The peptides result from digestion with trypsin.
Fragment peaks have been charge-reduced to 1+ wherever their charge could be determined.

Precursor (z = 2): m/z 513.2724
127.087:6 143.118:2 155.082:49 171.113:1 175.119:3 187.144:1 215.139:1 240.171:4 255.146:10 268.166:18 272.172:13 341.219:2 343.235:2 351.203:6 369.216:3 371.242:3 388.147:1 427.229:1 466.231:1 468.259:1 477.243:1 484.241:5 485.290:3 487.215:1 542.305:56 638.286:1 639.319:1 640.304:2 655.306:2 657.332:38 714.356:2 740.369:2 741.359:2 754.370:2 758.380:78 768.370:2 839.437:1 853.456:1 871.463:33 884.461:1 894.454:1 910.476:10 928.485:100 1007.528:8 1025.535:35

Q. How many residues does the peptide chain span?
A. 10 amino acid residues.

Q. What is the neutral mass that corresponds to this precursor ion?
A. The neutral mass is 1024.530 Da, from (m/z − 1.00728) × 2.

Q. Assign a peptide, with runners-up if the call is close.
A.
#1 PGLTDGNVPR: 0.99

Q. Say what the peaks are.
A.
928.485	y9
758.380	y7
542.305	y5
155.082	b2
657.332	y6
1025.535	prec
871.463	y8
268.166	b3
272.172	y2
910.476	y9-H2O
255.146	y2-NH3
127.087	a2
351.203	b4-H2O
484.241	b5
240.171	a3
371.242	y3
369.216	b4
175.119	y1
740.369	y7-H2O
341.219	a4
143.118	GL-CO internal
754.370	b8
741.359	y7-NH3
640.304	y6-NH3
655.306	b7
215.139	LT internal
639.319	y6-H2O
187.144	LT-CO internal
468.259	y4-NH3
466.231	b5-H2O
427.229	y8-H2O^2+
171.113	GL internal
853.456	y8-H2O
388.147	TDGN internal

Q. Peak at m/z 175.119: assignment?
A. m/z 175.119, ion y1, the last residue (R), charge 1+.

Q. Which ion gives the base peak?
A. m/z 928.485 is due to y9, that is, the last 9 residues (GLTDGNVPR), charge 1+.

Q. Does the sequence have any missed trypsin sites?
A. Count: 0.